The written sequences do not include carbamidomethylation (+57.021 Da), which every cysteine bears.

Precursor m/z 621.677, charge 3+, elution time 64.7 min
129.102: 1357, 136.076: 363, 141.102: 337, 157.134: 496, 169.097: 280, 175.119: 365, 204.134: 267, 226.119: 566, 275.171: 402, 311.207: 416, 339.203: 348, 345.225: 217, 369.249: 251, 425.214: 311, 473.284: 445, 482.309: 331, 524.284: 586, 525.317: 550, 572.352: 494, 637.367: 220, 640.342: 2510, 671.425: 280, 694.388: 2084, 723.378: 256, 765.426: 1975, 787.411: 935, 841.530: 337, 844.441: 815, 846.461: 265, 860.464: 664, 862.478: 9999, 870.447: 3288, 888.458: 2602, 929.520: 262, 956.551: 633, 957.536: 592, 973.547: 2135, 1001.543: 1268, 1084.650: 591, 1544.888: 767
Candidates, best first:
#1 SRAPIDFTIPAGIVYSR (prob. 0.99)
Monoisotopic mass: 1862.0050 Da | Cleavages seen: 11 of 16 | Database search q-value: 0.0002 | Observed mass: 1862.009 Da | Stretches of unproven order: S1-I5, Y15-S16
Assigned peaks: 862.478 y8, 870.447 b8-H2O, 888.458 b8, 640.342 b6, 973.547 a9, 694.388 y6, 765.426 y7, 1001.543 b9, 787.411 b7, 860.464 a8, 524.284 y4, 226.119 int PAG, 525.317 b5, 175.119 y1, 136.076 imm. Y, 339.203 int IPAG, 141.102 int AP-CO, 425.214 y3, 169.097 int AP, 637.367 y5
Apparently also in the isolation window: ALELDGKTLPYSIKDGLVVQVAR (4+, m/z 622.11): 345.225 y3, 473.284 y4, 572.352 y5, 671.425 y6, 841.530 y8, 956.551 y9, 1084.650 y10, 1544.888 y14

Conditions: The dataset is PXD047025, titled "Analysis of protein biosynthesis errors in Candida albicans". The sample originates from Candida albicans. The study develops mass spectrometry and bioinformatics pipelines to detect low-level amino acid misincorporation across the Candida albicans proteome. It compares a wild-type strain with an engineered strain that misincorporates leucine at high levels at CUG codons. Each lysate was split into 8 gel fractions, and the fractions were reinjected using exclusion lists. Glass-bead lysis, then 12% SDS-PAGE with 8 gel fractions per lane and in-gel tryptic digestion. C18 nanoLC with a 92 min gradient on a Q Exactive, DDA top-10 HCD. Reinjections used exclusion lists of the most abundant peptides. Digestion enzyme: trypsin. Measured on Q Exactive.